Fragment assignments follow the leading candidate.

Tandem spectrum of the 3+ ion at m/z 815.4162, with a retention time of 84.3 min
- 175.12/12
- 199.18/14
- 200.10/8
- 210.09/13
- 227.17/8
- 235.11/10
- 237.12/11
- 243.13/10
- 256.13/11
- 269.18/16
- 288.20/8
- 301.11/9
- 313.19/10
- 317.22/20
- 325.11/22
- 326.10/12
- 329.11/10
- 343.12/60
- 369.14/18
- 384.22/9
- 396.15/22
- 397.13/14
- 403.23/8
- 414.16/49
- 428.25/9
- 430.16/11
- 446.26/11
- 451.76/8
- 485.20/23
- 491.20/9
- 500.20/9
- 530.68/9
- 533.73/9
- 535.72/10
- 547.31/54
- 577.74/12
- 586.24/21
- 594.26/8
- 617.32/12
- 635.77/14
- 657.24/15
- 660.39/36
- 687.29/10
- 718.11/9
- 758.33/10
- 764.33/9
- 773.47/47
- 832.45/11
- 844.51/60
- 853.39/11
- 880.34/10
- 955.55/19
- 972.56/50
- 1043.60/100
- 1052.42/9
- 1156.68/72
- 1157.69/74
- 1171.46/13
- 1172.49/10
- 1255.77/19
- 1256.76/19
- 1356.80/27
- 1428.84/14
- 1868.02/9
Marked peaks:
y3	317.22
y4	446.26
y5	547.31
y6	660.39
y7	773.47
y8	844.51
y9	972.56
y10	1043.60
y11	1156.68
y13	1356.80
b3	343.12
b4	414.16
b5	485.20
b7	657.24
y4-H2O	428.25
y9-NH3	955.55
b2-H2O	210.09
b3-H2O	325.11
b3-NH3	326.10
b4-H2O	396.15
b4-NH3	397.13
a2	200.10
II-CO internal	199.18
II internal	227.17
NDA internal	301.11
LAQ internal	313.19
LAQA internal	384.22
y11 isotope	1157.69
Interpretation: (+42.01)-ANDAAGDGTTTATVLAQAIITEGLK (80%)
Measured neutral mass: 2443.227 Da

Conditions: The digest was prepared with trypsin. Spectra from Orbitrap Fusion Lumos, fragmentation method HCD.